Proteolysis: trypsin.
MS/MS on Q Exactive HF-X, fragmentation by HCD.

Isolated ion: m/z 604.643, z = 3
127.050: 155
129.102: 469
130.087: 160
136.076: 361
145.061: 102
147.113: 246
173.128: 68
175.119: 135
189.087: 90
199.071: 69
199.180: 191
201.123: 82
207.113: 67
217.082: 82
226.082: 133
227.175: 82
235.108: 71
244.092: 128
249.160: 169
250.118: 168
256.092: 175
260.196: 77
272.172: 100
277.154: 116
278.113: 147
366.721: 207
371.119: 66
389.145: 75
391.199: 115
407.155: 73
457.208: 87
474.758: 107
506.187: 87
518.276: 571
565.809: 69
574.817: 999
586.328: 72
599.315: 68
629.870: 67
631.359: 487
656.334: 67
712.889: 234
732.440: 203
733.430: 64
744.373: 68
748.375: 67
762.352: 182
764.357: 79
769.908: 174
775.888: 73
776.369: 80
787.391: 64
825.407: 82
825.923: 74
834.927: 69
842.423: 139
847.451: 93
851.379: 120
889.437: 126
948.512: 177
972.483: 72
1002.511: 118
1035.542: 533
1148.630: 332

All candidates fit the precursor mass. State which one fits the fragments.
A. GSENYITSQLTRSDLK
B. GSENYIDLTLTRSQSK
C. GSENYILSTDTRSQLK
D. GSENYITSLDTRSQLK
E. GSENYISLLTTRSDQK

Select C (GSENYILSTDTRSQLK). Matched b and y ions by option: 8 for A, 7 for B, 14 for C, 11 for D and 9 for E.

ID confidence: firm
Annotated peaks: 127.050: b2-H2O, 129.102: y1-H2O, 130.087: y1-NH3, 136.076: imm(Y), 145.061: b2, 147.113: y1, 173.128: int LS-CO, 189.087: int ST, 199.071: int SE-H2O, 199.180: int IL-CO, 201.123: int LS, 217.082: int SE, 226.082: int EN-H2O, 227.175: int IL, 244.092: int EN, 249.160: int YI-CO, 250.118: int NY-CO, 256.092: b3-H2O, 260.196: y2, 277.154: int YI, 278.113: int NY, 366.721: y6++, 371.119: b4-NH3, 389.145: int ENY-H2O, 391.199: int NYI, 407.155: int ENY, 474.758: y8++, 518.276: y9++, 565.809: y10-H2O++, 574.817: y10++, 631.359: y11++, 712.889: y12++, 732.440: y6, 769.908: y13++, 825.923: y14-NH3++, 948.512: y8, 1035.542: y9, 1148.630: y10